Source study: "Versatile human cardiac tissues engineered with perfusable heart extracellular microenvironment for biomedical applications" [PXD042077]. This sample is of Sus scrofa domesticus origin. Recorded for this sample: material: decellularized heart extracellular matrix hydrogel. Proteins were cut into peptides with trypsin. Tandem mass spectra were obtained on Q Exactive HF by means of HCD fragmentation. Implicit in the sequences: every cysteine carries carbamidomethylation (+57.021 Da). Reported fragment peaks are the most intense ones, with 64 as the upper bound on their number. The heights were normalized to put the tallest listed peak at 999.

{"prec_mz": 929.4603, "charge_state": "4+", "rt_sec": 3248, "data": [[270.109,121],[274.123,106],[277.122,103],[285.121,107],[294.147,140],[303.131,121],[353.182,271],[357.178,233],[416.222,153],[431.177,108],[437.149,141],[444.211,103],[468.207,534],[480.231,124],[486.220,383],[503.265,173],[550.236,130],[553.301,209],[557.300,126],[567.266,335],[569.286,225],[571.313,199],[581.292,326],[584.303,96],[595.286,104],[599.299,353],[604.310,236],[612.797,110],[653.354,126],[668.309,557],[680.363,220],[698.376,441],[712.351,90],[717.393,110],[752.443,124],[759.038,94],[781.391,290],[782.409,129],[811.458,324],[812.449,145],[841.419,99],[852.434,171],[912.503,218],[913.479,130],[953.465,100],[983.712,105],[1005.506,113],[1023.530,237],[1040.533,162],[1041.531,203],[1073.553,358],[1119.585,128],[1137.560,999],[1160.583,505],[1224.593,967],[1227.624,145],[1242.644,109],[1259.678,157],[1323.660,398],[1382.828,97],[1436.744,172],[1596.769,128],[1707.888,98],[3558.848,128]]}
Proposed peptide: EIQDIVLTEAESVGSSAIFECLVSPSTAITSWM(+15.99)K (0.99)
Intensity explained: 68%
Order taken from the database: E1-D4, A10-E20, P25-S26, M33-K34
Annotation:
- 274.123: internal CL
- 277.122: y2-NH3
- 294.147: y2
- 303.131: internal GSSA
- 353.182: b3-H2O
- 357.178: internal IQD
- 431.177: internal TEAE
- 437.149: internal FEC
- 468.207: b4-H2O
- 480.231: y3
- 486.220: b4
- 550.236: y4-NH3
- 567.266: y4
- 569.286: y10++
- 581.292: b5-H2O
- 599.299: b5
- 604.310: y5-CH4SO
- 612.797: y11++
- 668.309: y5
- 680.363: b6-H2O
- 698.376: b6
- 717.393: y6-CH4SO
- 781.391: y6
- 811.458: b7
- 852.434: y7
- 912.503: b8
- 953.465: y8
- 1023.530: b9-H2O
- 1041.531: b9
- 1137.560: y10
- 1224.593: y11
- 1323.660: y12
- 1436.744: y13
- 1596.769: y14